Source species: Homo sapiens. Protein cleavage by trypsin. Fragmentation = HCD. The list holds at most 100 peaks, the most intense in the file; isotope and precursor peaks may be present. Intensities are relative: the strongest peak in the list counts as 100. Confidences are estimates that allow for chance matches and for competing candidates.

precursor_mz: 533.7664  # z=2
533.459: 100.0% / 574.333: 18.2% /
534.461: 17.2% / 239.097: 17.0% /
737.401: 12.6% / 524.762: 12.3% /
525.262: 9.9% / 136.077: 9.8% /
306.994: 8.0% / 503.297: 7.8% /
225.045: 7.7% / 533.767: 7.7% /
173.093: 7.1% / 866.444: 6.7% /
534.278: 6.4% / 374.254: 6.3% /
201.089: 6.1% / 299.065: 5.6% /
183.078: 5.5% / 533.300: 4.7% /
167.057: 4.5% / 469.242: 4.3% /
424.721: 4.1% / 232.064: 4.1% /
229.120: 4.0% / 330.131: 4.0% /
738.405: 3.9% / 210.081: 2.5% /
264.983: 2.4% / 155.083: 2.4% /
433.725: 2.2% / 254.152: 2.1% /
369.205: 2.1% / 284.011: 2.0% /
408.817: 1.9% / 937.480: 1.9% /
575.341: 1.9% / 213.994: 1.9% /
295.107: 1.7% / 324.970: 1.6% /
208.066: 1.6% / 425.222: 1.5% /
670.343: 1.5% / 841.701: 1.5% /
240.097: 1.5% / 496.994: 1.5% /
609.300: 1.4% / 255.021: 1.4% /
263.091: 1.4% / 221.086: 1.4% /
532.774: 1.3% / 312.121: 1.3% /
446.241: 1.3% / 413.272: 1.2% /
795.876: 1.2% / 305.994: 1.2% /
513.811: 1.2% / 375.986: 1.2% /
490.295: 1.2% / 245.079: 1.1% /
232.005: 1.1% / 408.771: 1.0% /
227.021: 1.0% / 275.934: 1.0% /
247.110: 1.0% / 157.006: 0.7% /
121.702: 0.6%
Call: EAEYAEARK
ID confidence: 99%
Modified residues: none
Calculated monoisotopic mass: 1065.5091 Da
Bonds covered: 6 of 8
From protein: SUZ RNA-binding domain-containing (SZRD1, Q7Z422)
Species: Homo sapiens
Assigned peaks:
m/z 136.077: imm(Y)
m/z 173.093: a2
m/z 183.078: b2-H2O
m/z 201.089: b2
m/z 312.121: b3-H2O
m/z 330.131: b3
m/z 369.205: y6²⁺
m/z 374.254: y3
m/z 424.721: y7-H2O²⁺
m/z 425.222: y7-H2O²⁺ isotope
m/z 433.725: y7²⁺
m/z 469.242: y8²⁺
m/z 503.297: y4
m/z 524.762: parent-H2O²⁺
m/z 525.262: parent-H2O²⁺ isotope
m/z 533.767: parent²⁺
m/z 574.333: y5
m/z 575.341: y5 isotope
m/z 737.401: y6
m/z 738.405: y6 isotope
m/z 866.444: y7
m/z 937.480: y8